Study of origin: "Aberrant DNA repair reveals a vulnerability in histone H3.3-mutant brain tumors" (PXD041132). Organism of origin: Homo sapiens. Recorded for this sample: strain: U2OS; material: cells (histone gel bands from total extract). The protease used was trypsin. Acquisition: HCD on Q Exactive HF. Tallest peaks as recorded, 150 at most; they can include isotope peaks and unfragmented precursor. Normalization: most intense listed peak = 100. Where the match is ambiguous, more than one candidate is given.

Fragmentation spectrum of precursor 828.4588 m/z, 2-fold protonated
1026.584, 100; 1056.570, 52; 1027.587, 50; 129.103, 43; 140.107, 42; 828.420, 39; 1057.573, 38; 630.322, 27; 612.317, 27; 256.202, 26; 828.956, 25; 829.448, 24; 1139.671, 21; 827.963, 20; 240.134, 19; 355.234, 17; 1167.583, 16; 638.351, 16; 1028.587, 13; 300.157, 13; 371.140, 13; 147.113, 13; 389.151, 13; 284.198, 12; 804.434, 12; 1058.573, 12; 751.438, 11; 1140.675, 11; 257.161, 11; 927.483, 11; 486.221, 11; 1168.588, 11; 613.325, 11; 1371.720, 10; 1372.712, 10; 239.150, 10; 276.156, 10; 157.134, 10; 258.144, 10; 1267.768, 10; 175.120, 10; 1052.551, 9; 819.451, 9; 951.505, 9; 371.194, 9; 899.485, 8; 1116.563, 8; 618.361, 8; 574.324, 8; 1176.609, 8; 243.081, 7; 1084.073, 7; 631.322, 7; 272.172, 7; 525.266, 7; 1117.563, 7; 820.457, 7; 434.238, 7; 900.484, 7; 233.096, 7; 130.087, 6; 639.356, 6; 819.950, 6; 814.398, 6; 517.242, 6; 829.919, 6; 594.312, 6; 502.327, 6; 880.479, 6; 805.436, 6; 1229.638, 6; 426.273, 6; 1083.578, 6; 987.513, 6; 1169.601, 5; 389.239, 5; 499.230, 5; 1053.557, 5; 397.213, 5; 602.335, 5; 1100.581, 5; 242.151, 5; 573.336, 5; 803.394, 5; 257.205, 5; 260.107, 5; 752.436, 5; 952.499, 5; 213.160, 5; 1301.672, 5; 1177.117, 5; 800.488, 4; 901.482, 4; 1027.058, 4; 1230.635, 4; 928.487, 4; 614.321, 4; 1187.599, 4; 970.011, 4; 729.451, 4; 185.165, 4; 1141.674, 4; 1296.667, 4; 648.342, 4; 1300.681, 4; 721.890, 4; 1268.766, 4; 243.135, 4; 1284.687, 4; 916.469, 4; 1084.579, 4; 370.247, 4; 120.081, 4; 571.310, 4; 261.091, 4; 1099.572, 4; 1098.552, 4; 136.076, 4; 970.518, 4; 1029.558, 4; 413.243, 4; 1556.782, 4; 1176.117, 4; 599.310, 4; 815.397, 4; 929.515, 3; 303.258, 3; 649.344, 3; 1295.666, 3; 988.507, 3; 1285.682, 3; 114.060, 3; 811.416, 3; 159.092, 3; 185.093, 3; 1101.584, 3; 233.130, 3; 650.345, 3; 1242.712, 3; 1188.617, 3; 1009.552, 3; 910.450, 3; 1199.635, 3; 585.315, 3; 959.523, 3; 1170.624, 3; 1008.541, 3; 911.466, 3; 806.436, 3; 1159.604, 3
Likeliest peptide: EMQKLPEAVQLIEK (0.99)
Chemical formula: C73H126N18O23S
Calculated mass: 1654.8964 Da
Precursor error: +4.0 ppm
Explained intensity: 38%
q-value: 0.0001
Order not shown by the fragments: E1-M2, P6-E7, V9-Q10
Annotated peaks: 129.103 is y1-H2O | 130.087 is y1-NH3 | 147.113 is y1 | 233.096 is a2 | 243.081 is b2-H2O | 258.144 is y2-H2O | 261.091 is b2 | 276.156 is y2 | 300.157 is int EAV | 355.234 is int QLI | 370.247 is int QKL | 371.140 is b3-H2O | 389.151 is b3 | 389.239 is y3 | 499.230 is b4-H2O | 502.327 is y4 | 517.242 is b4 | 525.266 is int PEAVQ | 602.335 is a5 | 612.317 is b5-H2O | 613.325 is b5-H2O M+1 | 630.322 is b5 | 631.322 is b5 M+1 | 638.351 is int PEAVQL | 639.356 is int PEAVQL M+1 | 729.451 is y6 | 800.488 is y7 | 819.451 is prec-H2O²⁺ | 819.950 is prec-H2O²⁺ M+1 | 820.457 is prec-H2O²⁺ M+2 | 1009.552 is y9-NH3 | 1026.584 is y9 | 1027.587 is y9 M+1 | 1028.587 is y9 M+2 | 1139.671 is y10 | 1140.675 is y10 M+1 | 1141.674 is y10 M+2 | 1267.768 is y11 | 1268.766 is y11 M+1